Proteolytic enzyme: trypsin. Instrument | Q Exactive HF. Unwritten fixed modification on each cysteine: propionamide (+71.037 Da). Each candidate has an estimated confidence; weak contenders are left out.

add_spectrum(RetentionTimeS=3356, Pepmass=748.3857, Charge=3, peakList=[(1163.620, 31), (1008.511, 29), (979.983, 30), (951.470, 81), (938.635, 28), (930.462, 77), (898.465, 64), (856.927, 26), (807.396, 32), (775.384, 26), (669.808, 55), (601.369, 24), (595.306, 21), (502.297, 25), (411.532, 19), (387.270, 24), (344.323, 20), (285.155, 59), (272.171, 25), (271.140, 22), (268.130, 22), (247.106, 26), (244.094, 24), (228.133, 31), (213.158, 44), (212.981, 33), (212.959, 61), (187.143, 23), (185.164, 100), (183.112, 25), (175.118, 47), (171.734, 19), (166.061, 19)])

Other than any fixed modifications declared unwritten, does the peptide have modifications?
Yes, oxidation on M12.

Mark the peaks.
y1 +R 175.118, y3 +LV 387.270, y4 +D 502.297, y5 +V 601.369, y13++ 807.396, y14++ +V 856.927, y15++ +F 930.462, y17++ +GV 1008.511, b2 +IN 228.133, b3 +G 285.155, y15-CH4SO++ 898.465, b3-NH3 268.130, NGV internal 271.140

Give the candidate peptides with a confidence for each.
INGVFVDKEEHM(+15.99)QVVDLVR
ID confidence: 0.99

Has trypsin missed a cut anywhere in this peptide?
The missed-cleavage count is 1, with no cut after K8.

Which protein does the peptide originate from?
Na(+)/H(+) exchange regulatory cofactor NHE-RF3 (PDZK1, Q3T0X8), residues 58 to 76.

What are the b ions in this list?
b2 and b3.